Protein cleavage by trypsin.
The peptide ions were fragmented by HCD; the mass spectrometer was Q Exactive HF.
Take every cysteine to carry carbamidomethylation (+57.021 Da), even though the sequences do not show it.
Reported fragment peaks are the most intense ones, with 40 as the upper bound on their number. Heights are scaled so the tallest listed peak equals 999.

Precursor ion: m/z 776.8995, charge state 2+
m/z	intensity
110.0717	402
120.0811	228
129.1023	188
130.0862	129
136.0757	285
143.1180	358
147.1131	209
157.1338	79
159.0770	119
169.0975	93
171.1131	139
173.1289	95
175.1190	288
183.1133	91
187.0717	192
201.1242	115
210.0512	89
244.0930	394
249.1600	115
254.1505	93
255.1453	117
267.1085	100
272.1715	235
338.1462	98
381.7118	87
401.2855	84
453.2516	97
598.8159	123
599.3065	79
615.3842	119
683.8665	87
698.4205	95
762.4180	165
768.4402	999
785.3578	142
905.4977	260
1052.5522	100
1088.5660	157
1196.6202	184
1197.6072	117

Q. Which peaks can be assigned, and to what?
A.
  768.4402 y(7)+
  110.0717 Imm-H
  244.0930 b(3)+
  143.1180 int(GL-CO)
  175.1190 y(1)+
  905.4977 y(8)+
  272.1715 y(2)+
  120.0811 Imm-F
  187.0717 b(2)+
  1196.6202 y(11)+
  785.3578 b(8)+
  171.1131 int(GL)
  598.8159 y(11)++
  159.0770 a(2)+
  255.1453 y(2)-NH3+
  201.1242 int(SI)
  453.2516 y(8)++
  173.1289 int(SI-CO)
  169.0975 int(PA)
  183.1133 int(SI-H2O)
  683.8665 y(13)++

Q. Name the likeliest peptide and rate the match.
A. DAGLGSFHPAQSIPR (near certain, 99%)